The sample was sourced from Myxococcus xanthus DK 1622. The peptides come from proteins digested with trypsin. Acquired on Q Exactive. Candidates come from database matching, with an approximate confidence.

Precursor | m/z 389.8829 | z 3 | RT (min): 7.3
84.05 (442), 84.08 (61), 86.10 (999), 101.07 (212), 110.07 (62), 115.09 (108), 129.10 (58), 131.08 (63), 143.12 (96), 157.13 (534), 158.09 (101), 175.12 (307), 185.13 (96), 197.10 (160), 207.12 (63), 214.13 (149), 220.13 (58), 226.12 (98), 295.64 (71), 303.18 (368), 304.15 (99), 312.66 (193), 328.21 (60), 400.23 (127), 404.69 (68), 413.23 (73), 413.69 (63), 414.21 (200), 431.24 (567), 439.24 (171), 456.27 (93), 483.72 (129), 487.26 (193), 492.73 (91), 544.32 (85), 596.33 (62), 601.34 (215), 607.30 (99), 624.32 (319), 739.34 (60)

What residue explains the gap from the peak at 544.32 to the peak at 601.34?
The residue mass of glycine (G) is 57.02, which matches the gap of 57.02.

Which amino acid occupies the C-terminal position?
R = arginine.

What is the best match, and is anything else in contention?
* GRPQQGLQGAR [0.99]

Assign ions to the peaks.
84.05 imm(Q-NH3) | 86.10 imm(L/I) | 101.07 imm(Q) | 158.09 y1-NH3 | 175.12 y1 | 197.10 b2-NH3 | 214.13 b2 | 220.13 b4++ | 226.12 PQ internal | 303.18 y3 | 304.15 b6-NH3++ | 312.66 b6++ | 413.23 y4-H2O | 414.21 y4-NH3 | 431.24 y4 | 439.24 b4 | 544.32 y5 | 596.33 a6 | 601.34 y6 | 607.30 b6-NH3 | 624.32 b6

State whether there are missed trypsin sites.
Count: 0.

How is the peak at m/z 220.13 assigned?
You are looking at b4++ at m/z 220.13, which corresponds to the first 4 residues (GRPQ), charge 2+.

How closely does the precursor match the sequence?
The theoretical m/z is 389.8829, which gives an error of 0.0 ppm.

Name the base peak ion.
You are looking at imm(L/I) at m/z 86.10, which corresponds to the immonium ion of leucine or isoleucine.